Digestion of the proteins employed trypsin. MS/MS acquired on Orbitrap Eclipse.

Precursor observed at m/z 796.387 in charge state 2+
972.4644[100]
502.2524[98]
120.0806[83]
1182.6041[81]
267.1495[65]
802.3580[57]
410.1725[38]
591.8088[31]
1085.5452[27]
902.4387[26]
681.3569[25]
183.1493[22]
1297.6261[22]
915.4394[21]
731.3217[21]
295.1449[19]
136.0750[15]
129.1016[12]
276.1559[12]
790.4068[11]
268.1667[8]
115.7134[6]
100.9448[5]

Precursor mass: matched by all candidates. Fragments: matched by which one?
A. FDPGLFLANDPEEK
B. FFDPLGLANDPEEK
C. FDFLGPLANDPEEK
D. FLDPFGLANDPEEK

Select B (FFDPLGLANDPEEK).

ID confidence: 99%
Ion assignments:
- y_9, 972.4644
- y_4, 502.2524
- immonium F, 120.0806
- y_11, 1182.6041
- a_2, 267.1495
- y_7, 802.3580
- b_3, 410.1725
- y_11 2+, 591.8088
- y_10, 1085.5452
- y_12, 1297.6261
- y_8, 915.4394
- y_6, 731.3217
- b_2, 295.1449
- y_1-H2O, 129.1016
- y_2, 276.1559
- b_7, 790.4068
- internal-PLG, 268.1667